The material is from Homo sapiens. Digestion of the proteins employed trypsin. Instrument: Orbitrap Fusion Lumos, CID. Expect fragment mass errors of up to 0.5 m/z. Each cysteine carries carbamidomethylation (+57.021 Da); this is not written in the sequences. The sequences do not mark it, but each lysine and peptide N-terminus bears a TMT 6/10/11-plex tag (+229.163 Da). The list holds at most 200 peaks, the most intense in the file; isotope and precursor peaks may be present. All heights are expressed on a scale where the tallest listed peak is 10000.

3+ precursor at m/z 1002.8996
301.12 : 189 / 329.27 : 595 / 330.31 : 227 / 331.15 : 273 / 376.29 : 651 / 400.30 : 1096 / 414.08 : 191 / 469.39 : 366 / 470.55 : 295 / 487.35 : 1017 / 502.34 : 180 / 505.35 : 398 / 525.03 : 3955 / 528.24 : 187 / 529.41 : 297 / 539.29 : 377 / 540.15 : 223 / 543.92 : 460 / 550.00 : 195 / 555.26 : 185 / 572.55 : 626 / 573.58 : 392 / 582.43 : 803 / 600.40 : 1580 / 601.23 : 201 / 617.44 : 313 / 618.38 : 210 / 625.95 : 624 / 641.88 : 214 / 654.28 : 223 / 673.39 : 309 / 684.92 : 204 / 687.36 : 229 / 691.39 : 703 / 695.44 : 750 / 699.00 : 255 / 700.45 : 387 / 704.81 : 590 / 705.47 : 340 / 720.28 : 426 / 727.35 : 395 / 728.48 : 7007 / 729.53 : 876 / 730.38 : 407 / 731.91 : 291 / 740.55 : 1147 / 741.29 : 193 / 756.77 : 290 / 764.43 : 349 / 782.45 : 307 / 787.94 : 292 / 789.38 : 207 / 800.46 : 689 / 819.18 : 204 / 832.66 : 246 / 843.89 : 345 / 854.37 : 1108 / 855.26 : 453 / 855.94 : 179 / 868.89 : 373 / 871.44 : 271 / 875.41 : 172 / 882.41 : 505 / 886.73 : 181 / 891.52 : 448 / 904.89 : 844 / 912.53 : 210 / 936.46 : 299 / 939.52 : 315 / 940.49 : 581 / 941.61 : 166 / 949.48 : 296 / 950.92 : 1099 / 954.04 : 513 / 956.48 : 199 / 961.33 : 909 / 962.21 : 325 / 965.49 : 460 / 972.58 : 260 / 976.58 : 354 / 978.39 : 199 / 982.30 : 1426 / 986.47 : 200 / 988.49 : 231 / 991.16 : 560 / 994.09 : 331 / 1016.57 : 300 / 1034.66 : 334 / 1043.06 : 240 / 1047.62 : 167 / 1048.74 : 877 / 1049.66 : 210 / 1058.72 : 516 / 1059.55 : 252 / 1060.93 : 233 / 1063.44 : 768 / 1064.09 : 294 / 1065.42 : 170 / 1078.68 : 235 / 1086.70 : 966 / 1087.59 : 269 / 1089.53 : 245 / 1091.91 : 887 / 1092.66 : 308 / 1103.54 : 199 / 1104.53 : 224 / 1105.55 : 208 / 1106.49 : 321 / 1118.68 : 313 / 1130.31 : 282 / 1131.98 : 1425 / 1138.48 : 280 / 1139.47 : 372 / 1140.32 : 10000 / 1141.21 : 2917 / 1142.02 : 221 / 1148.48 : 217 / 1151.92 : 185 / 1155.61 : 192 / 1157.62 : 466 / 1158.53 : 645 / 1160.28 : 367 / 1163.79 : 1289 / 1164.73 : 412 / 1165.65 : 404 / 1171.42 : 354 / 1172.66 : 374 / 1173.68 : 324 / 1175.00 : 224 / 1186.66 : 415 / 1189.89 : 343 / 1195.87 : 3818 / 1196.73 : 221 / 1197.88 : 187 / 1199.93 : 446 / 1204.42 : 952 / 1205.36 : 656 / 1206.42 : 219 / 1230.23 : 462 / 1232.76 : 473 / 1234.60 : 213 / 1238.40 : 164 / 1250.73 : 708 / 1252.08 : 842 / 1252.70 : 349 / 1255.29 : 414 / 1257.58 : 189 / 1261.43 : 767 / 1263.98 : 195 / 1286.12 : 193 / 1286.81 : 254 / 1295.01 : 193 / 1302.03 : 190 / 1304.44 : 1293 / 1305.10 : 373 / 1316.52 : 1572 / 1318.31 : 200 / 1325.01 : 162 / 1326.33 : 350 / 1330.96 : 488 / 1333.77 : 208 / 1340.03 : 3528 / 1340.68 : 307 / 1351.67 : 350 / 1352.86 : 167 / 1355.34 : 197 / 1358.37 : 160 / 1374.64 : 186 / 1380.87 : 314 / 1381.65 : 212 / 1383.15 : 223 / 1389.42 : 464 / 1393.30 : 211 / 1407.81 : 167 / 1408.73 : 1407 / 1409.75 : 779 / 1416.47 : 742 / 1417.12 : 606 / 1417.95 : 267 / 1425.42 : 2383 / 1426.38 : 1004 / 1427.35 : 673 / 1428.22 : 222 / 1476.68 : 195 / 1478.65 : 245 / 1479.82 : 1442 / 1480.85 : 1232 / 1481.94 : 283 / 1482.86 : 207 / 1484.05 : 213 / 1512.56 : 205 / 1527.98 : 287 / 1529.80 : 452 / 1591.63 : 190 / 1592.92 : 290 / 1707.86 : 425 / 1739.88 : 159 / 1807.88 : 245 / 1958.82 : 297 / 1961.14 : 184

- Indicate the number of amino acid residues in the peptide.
  A total of 22 residues.

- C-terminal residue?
  Lysine, K.

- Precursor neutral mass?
  That works out to 3005.677 Da: (m/z − 1.00728) × 3.

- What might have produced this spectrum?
  VASIQPGGFLTNIAGTSDKWEK [0.99]

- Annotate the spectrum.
  329.27 b1, 376.29 y1, 400.30 b2, 487.35 b3, 505.35 y2, 525.03 y4^2, 582.43 b4-H2O or y5^2, 600.40 b4, 601.23 b4+i, 673.39 y3-H2O, 691.39 y3, 728.48 b5, 729.53 b5+i, 740.55 y9^2, 854.37 y11^2, 904.89 y12^2, 939.52 b8, 961.33 y13^2, 1034.66 y14^2, 1048.74 y4, 1049.66 y4+i, 1086.70 b9, 1087.59 b9+i, 1091.91 y16^2, 1140.32 y17^2, 1163.79 y5, 1164.73 y5+i, 1204.42 y18^2, 1232.76 y6-H2O, 1250.73 y6, 1304.44 y20^2, 1316.52 b21^2, 1333.77 y7-H2O, 1340.03 y21^2, 1408.73 y8, 1409.75 y8+i, 1479.82 y9, 1480.85 y9+i, 1527.98 b13, 1592.92 y10

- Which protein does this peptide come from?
  17-beta-hydroxysteroid dehydrogenase type 2 (HSD17B2, P37059), residues 257 to 278.

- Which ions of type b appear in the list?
  b1, b2, b3, b4, b5, b8, b9, b13 and b21.

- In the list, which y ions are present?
  y1, y2, y3, y4, y5, y6, y8, y9, y10, y11, y12, y13, y14, y16, y17, y18, y20 and y21.

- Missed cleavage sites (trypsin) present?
  1 (after K19).